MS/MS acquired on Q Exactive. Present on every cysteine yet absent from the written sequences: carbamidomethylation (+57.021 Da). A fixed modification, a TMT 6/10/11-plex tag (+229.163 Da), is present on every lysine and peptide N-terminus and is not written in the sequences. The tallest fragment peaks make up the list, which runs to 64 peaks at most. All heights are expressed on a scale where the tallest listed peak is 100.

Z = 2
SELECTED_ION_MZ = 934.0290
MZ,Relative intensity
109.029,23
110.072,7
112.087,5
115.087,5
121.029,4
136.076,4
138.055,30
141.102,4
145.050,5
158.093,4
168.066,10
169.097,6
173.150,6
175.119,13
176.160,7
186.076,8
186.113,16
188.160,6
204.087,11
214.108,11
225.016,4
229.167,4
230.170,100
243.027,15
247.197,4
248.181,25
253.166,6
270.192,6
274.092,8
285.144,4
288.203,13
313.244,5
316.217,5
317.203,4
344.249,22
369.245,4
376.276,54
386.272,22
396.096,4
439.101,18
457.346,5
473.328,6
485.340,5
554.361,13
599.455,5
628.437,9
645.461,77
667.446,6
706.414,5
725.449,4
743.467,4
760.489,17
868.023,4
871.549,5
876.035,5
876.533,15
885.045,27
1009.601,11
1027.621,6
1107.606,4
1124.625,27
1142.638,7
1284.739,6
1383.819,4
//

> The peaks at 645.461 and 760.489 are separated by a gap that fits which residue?
The difference is 115.028, which corresponds to aspartate (D), residue mass 115.027.

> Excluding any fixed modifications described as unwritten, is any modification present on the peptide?
Yes. To be listed: phosphorylation on S3.

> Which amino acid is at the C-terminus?
Lysine, K.

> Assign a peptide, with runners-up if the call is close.
RVS(+79.97)LVGADDLRK, 99%

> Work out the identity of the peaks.
112.087: imm. R-NH3; 230.170: intact tag; 376.276: y(1); 386.272: b(1); 457.346: a(2); 485.340: b(2); 554.361: b(3)-H3PO4; 628.437: y(3)-NH3; 645.461: y(3); 667.446: b(4)-H3PO4; 743.467: y(4)-NH3; 760.489: y(4); 885.045: p-H3PO4^2; 1009.601: b(8)-H3PO4; 1124.625: b(9)-H3PO4; 1284.739: y(10)-H3PO4; 1383.819: y(11)-H3PO4